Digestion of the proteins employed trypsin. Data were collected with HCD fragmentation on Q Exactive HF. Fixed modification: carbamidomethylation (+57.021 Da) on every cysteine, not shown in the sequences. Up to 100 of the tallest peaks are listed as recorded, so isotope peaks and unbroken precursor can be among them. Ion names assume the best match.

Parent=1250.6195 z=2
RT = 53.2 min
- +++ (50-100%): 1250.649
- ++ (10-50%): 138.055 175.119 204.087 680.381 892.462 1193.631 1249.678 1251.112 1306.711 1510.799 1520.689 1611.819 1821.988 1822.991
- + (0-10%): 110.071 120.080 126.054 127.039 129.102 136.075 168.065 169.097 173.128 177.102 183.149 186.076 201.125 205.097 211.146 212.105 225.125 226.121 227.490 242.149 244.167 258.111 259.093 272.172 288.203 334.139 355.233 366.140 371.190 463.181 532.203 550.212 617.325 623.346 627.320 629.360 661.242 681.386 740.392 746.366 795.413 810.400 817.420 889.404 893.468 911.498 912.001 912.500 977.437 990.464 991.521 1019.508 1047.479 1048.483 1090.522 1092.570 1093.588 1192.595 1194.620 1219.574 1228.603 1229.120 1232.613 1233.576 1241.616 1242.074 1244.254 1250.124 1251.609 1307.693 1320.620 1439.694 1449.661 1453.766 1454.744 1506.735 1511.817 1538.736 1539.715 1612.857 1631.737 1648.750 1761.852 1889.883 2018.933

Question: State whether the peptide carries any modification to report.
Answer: No.

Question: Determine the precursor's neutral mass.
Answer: The neutral mass is 2499.224 Da, from (m/z − 1.00728) × 2.

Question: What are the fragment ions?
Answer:
175.119  y1
288.203  y2
680.381  y6
795.413  y7
892.462  y8
991.521  y9
1092.570  y10
1193.631  y11
1306.711  y12
1453.766  y13
1510.799  y14
1821.988  y17
911.498  y17^2
205.097  b2
334.139  b3
463.181  b4
550.212  b5
889.404  b8
1047.479  b10
532.203  b5-18
661.242  b6-18
177.102  a2
1241.616  precursor-18^2
173.128  TV-28 internal
201.125  TV internal
259.093  EE internal
110.071  imm(H)
120.080  imm(F)
681.386  y6 M+1
893.468  y8 M+1
912.001  y17^2 M+1
912.500  y17^2 M+2
1048.483  b10 M+1
1822.991  y17 M+1

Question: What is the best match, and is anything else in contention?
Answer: GFEESEPLTGFLTTVPDGPTHLR 0.99

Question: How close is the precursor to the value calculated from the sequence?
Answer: m/z (calc) = 1250.6214; error = -1.5 ppm.

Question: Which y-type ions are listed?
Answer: y1, y2, y6, y7, y8, y9, y10, y11, y12, y13, y14 and y17.